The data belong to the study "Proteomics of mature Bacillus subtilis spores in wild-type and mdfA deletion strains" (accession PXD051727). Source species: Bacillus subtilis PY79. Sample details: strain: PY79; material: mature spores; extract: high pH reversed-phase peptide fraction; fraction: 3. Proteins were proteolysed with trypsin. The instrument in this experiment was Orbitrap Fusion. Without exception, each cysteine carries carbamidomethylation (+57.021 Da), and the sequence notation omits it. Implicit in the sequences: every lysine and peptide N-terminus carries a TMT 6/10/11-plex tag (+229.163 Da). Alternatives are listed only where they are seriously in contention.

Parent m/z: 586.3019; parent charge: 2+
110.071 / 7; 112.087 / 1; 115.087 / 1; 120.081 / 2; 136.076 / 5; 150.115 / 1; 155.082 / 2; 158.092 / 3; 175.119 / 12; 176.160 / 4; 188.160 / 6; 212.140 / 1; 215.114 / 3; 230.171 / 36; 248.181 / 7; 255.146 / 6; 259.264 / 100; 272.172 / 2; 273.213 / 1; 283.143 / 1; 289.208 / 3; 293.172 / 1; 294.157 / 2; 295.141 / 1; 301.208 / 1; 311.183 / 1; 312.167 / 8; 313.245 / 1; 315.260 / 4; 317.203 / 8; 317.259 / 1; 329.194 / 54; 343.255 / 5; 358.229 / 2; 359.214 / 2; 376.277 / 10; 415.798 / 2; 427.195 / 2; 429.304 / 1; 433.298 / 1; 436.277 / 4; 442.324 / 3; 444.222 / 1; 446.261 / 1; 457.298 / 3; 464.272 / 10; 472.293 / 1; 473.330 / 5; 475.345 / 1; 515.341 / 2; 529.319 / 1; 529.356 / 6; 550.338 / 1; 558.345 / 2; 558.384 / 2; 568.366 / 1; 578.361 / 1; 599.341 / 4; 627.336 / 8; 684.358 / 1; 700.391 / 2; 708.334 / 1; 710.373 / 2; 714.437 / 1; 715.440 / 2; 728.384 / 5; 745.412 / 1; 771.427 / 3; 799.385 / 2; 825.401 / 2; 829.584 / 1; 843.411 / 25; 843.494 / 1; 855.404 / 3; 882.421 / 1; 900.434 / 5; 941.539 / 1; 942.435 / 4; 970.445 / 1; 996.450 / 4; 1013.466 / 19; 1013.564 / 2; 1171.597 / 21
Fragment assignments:
175.12 → y1 +R
272.17 → y2 +P
329.19 → y3 +G
444.22 → y4 +D
708.33 → y6 +YT
855.40 → y7 +F
317.20 → b1 +S
464.27 → b2 +F
627.34 → b3 +Y
728.38 → b4 +T
843.41 → b5 +D
900.43 → b6 +G
158.09 → y1-NH3
255.15 → y2-NH3
311.18 → y3-H2O
312.17 → y3-NH3
427.20 → y4-NH3
446.26 → b2-H2O
710.37 → b4-H2O
825.40 → b5-H2O
882.42 → b6-H2O
289.21 → a1
436.28 → a2
599.34 → a3
700.39 → a4
1171.60 → parent
112.09 → immonium R-NH3
120.08 → immonium F
136.08 → immonium Y
230.17 → intact tag
Shortlist:
#1 SFYTDGPR: 0.99
Modifications: only the fixed ones; Elemental formula: C50[13C]4H79N12[15N]O16; Precursor error: +1.7 ppm; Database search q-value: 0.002; From protein: Trehalose-6-phosphate hydrolase (treA, P39795); Precursor neutral mass: 1170.589 Da